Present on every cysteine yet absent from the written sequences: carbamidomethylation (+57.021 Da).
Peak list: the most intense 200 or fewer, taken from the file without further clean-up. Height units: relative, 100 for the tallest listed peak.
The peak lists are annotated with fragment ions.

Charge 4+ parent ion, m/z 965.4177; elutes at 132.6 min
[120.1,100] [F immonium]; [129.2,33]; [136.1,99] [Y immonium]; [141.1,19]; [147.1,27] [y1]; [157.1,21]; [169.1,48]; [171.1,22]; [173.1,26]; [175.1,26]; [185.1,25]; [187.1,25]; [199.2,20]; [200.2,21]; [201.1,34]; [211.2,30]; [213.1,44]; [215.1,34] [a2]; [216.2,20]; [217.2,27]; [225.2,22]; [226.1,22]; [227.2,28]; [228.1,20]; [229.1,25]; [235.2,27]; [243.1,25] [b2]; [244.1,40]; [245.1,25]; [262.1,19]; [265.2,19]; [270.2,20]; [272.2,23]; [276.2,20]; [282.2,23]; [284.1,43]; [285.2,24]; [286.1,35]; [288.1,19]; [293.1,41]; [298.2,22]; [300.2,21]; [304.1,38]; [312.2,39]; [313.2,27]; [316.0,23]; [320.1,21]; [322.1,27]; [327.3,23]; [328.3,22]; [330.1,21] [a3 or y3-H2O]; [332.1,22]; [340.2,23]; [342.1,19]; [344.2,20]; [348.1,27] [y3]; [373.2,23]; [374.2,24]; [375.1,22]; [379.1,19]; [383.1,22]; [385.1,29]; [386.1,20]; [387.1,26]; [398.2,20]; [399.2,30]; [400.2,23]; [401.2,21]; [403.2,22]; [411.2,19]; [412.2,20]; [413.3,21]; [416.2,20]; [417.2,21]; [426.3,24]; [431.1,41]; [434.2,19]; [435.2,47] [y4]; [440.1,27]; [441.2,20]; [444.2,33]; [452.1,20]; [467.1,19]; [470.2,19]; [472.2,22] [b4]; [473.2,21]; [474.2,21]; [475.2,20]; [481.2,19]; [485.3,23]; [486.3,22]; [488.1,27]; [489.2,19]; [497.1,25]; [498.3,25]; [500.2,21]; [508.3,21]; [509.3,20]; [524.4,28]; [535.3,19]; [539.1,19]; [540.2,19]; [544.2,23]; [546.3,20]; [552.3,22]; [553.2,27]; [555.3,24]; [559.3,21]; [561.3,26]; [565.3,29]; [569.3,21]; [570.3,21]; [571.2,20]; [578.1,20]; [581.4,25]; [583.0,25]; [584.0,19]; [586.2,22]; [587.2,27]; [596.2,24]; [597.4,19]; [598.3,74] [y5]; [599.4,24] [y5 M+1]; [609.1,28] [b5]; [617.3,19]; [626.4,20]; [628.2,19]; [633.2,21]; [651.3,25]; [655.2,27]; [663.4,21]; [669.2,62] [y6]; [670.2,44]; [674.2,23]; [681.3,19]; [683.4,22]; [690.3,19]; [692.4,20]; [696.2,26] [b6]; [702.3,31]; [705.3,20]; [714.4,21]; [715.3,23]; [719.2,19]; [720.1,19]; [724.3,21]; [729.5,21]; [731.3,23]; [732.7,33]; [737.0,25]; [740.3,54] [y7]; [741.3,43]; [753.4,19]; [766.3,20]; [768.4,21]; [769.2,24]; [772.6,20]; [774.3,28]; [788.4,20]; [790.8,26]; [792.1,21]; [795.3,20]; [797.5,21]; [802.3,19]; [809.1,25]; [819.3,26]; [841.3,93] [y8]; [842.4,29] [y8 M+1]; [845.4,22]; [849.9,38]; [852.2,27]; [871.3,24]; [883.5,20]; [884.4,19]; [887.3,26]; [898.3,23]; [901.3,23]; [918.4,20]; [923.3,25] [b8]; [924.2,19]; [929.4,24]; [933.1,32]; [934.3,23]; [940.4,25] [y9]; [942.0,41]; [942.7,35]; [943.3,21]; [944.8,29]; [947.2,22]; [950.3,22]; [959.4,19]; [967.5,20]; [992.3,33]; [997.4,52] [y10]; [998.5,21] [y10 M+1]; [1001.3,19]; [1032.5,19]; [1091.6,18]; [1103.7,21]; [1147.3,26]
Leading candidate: NQDNHSINSQNGDGVGYTMAYEFDGFGVTAAYSNSK - 99%
Modifications: none
Calculated monoisotopic mass: 3857.6500 Da
Explained intensity: 18%
Cleavages seen: 14 of 35
Neutral mass: 3857.642 Da
Order taken from the database: N1-Q2, D3-N4, I7-N8, S9-F26, N34-S35

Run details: Sampled organism(s): Salmonella phage SPN3US. Experimental condition: material: cells; medium: M9CA medium with glucose. Protein cleavage by trypsin. Run on Orbitrap Fusion Lumos. The fragment scans are low resolution (about ±0.5 m/z).